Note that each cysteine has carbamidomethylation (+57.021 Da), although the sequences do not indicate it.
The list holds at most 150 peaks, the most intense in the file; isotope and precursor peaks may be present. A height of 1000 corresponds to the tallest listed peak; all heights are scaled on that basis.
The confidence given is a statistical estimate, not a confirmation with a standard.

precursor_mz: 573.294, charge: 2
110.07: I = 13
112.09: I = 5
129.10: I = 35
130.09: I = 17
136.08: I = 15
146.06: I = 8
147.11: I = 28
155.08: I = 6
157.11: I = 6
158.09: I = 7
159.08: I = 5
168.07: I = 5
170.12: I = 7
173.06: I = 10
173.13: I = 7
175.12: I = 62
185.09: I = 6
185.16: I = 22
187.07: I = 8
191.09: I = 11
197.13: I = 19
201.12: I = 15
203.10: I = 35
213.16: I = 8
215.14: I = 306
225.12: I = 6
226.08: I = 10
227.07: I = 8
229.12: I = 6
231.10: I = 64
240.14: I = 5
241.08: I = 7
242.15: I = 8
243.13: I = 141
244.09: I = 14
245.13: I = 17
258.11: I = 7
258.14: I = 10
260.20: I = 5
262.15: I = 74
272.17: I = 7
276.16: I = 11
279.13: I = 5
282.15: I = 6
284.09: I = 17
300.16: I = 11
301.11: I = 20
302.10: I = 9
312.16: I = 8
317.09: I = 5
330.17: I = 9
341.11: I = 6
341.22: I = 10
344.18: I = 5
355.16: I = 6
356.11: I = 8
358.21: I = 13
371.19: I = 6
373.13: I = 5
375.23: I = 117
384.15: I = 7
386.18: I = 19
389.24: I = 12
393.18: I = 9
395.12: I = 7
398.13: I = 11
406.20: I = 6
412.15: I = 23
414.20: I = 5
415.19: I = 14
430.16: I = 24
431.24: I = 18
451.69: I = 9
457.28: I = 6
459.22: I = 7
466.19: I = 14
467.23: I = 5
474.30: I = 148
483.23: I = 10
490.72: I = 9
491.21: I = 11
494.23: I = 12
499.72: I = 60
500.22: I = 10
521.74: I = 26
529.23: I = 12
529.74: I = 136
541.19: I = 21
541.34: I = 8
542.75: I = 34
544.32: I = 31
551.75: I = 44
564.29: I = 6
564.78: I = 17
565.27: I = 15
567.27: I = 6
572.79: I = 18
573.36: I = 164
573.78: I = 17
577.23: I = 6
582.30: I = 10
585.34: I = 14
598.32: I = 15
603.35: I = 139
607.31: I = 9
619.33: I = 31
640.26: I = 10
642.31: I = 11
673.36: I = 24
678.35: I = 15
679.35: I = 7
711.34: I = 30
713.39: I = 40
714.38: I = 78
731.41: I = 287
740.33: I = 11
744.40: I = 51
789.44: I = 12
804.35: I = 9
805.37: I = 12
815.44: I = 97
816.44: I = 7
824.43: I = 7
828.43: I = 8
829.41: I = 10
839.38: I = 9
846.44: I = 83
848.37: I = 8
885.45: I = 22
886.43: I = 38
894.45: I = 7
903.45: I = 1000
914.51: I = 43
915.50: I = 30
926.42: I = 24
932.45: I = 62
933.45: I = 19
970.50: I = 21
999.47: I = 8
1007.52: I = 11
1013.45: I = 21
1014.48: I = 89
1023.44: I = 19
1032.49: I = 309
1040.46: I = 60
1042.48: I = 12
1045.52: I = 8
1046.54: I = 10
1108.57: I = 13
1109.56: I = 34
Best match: LEGDQEVLSR [firm]
Cleavages seen: 9 of 9
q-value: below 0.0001
Source protein: Coiled-coil domain-containing protein 40 (g.30339, A0A1B6F188)
Observed mass: 1144.573 Da
Order taken from the database: none
Fragment assignments: y1 +R = 175.12; y2 +S = 262.15; y3 +L = 375.23; y4 +V = 474.30; y5 +E = 603.35; y6 +Q = 731.41; y7 +D = 846.44; y8 +G = 903.45; y9 +E = 1032.49; b2 +LE = 243.13; b3 +G = 300.16; b4 +D = 415.19; y1-H2O = 157.11; y1-NH3 = 158.09; y2-NH3 = 245.13; y3-NH3 = 358.21; y4-NH3 = 457.28; y5-H2O = 585.34; y6-H2O = 713.39; y6-NH3 = 714.38; y7-H2O = 828.43; y7-NH3 = 829.41; y8-H2O = 885.45; y8-NH3 = 886.43; y9-H2O = 1014.48; b2-H2O = 225.12; b3-H2O = 282.15; a2 = 215.14; parent-H2O++ = 564.29; parent-NH3++ = 564.78; int(EG-CO) = 159.08; int(GD) = 173.06; int(LS-CO) = 173.13; int(VL-CO) = 185.16; int(EG) = 187.07; int(LS) = 201.12; int(VL) = 213.16; int(EV) = 229.12; int(DQ) = 244.09; int(EGD-H2O) = 284.09; int(GDQ) = 301.11; int(EGD) = 302.10; int(DQE) = 373.13; int(EGDQ) = 430.16; R-NH3 immonium = 112.09
Probable co-eluting peptide: TEVAAEIGAQR (2+), giving b2 = 231.10; b3 = 330.17; y4 = 431.24; y5 = 544.32; y6 = 673.36; y7 = 744.40; y8 = 815.44; y9 = 914.51

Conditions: Digestion protease: trypsin. For these measurements the instrument was Orbitrap Fusion Lumos.